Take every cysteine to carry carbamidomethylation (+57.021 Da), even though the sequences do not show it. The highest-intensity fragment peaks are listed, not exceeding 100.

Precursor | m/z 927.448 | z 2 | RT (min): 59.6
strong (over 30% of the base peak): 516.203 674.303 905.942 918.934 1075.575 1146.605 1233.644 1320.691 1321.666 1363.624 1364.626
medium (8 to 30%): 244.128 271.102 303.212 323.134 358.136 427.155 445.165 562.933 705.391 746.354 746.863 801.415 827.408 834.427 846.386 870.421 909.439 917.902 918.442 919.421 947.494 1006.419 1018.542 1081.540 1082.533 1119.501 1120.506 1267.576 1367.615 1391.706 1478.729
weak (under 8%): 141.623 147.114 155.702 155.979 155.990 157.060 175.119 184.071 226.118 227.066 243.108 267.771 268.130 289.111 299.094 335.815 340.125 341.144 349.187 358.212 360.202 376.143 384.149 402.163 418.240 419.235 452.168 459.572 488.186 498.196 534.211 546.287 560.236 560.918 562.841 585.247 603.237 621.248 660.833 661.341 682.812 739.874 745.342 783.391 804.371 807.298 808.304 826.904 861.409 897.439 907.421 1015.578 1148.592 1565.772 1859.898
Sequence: (carb)-ASSSSASSAGALESSLDRK, confident
Chemical formula: C72H124N24O33
Calculated monoisotopic mass: 1852.8763 Da
Share of listed intensity explained: 42%
Cleavages seen: 15 of 18
Fragment matches: 147.11 (y1); 184.07 (b2-H2O); 271.10 (b3-H2O); 289.11 (b3); 303.21 (y2); 358.14 (b4-H2O); 376.14 (b4); 418.24 (y3); 445.17 (b5-H2O); 516.20 (b6-H2O); 534.21 (b6); 603.24 (b7-H2O); 621.25 (b7); 660.83 (y13++); 661.34 (y13++ iso1); 705.39 (y6); 739.87 (y15++); 783.39 (y16++); 826.90 (y17++); 827.41 (y17++ iso1); 834.43 (y7); 861.41 (y18-H2O++); 870.42 (y18++); 918.44 (prec-H2O++); 918.93 (prec-NH3++); 1018.54 (y9); 1075.58 (y10); 1146.61 (y11); 1233.64 (y12); 1320.69 (y13); 1391.71 (y14); 1478.73 (y15); 1565.77 (y16)

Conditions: Sampled organism(s): Homo sapiens. Experimental condition: strain: NB4; material: cells; medium: RPMI-1640; method: label-free nanoLC-MS/MS, Q Exactive, Top10 HCD. The peptides come from proteins digested with trypsin. The spectra were recorded with HCD fragmentation.